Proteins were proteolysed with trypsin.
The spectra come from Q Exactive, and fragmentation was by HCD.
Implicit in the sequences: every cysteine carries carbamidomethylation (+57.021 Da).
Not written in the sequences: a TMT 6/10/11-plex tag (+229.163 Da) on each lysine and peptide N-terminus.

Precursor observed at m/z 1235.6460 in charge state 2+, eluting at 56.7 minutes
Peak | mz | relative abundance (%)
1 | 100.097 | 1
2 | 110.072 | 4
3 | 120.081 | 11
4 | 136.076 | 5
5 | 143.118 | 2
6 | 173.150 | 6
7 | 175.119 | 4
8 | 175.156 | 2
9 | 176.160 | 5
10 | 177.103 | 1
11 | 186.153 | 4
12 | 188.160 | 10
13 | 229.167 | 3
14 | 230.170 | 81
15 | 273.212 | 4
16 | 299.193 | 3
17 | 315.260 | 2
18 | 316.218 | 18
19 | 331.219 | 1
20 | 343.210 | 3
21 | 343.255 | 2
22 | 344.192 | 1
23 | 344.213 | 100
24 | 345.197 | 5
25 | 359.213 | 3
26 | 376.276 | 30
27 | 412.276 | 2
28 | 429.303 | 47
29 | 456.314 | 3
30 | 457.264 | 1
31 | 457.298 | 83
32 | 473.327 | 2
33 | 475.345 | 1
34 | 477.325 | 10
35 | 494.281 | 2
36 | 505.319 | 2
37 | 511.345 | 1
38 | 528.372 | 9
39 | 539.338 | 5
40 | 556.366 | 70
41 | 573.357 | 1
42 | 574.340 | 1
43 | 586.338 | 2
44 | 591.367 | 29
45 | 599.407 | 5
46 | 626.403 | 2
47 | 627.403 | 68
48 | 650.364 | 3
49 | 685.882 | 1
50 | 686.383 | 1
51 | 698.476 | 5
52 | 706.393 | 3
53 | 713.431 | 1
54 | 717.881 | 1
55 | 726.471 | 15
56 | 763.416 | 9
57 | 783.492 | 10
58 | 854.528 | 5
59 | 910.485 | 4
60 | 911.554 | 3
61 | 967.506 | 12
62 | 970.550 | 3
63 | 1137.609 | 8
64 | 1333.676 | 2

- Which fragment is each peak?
  120.08: imm. F, 230.17: cleaved tag, 316.22: a1, 344.21: b1, 376.28: y1, 429.30: a2, 457.30: b2, 477.33: y2, 528.37: a3, 539.34: b3-17, 556.37: b3, 573.36: y3-18, 574.34: y3-17, 591.37: y3, 599.41: a4, 627.40: b4, 698.48: a5, 706.39: y4, 726.47: b5, 763.42: y5, 783.49: b6, 854.53: b7, 910.49: y6, 911.55: b8, 967.51: y7, 1137.61: y9, 1333.68: b11

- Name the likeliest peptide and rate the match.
  NIVAVGAGFCDGLGFGDNTK
P(correct): 0.99